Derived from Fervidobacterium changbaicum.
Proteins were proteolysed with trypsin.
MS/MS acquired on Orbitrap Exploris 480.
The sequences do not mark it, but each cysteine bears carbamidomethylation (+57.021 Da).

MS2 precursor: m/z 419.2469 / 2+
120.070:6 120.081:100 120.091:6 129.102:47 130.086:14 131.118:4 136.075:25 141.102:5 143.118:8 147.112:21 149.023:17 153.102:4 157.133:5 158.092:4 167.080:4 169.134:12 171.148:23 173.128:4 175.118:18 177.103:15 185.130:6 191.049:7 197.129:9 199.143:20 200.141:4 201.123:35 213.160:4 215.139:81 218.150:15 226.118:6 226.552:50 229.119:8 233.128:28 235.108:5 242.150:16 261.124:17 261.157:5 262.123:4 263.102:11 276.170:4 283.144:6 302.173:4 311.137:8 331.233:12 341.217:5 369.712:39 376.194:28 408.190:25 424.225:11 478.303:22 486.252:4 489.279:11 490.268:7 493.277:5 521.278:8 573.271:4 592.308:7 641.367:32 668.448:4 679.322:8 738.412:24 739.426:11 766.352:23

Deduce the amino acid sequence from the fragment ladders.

Since the precursor at m/z 419.2469 has charge 2+, its neutral mass is 836.479 Da.

y-ion ladder, read starting at the C-terminus, from H2O plus a proton (19.018):
y1 147.112: +128.094 = K
y2 218.150: +71.038 = A
y3 331.233: +113.083 = L/I
y4 478.303: +147.070 = F
y5 641.367: +163.064 = Y
y6 738.412: +97.045 = P
Spacing between the final y ion and MH+: 99.07 = V

Matched to VPYFLAK, 836.480 Da calc. These steps cannot tell L from I.

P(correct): 0.99
Peak labels:
y1 147.112
y2 218.150
y3 331.233
y4 478.303
y5 641.367
y6 738.412
y6^2+ 369.712
b2 197.129
y1-18 129.102
y1-17 130.086
y2-18 200.141
y2-17 201.123
a2 169.134
int(PYF) 408.190
int(YFL) 424.225
int(PYFL) 521.278
int(PYFLA) 592.308
imm. F 120.081
imm. Y 136.075